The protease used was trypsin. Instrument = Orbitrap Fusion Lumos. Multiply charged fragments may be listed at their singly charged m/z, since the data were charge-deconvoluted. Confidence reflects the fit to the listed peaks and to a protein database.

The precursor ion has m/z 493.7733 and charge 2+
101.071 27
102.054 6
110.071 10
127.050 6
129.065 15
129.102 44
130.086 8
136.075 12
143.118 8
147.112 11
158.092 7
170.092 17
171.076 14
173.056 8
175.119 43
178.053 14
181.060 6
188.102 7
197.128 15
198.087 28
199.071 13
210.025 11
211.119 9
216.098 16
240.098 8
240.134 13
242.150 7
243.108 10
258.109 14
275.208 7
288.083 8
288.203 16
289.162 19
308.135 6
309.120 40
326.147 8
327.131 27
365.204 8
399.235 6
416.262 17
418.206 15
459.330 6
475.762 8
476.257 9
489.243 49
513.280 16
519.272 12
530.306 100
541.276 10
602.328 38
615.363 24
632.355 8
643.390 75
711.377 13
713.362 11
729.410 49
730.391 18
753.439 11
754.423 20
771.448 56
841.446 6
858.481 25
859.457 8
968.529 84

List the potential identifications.
QSQINQIR (very high)

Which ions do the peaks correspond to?
m/z 101.071: a1
m/z 158.092: y1-NH3
m/z 175.119: y1
m/z 188.102: a2
m/z 198.087: b2-H2O
m/z 199.071: b2-NH3
m/z 216.098: b2
m/z 242.150: int(QI)
m/z 243.108: int(NQ)
m/z 288.203: y2
m/z 326.147: b3-H2O
m/z 327.131: b3-NH3
m/z 399.235: y3-NH3
m/z 416.262: y3
m/z 513.280: y4-NH3
m/z 530.306: y4
m/z 643.390: y5
m/z 754.423: y6-NH3
m/z 771.448: y6
m/z 858.481: y7

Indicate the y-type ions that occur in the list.
y1, y2, y3, y4, y5, y6 and y7.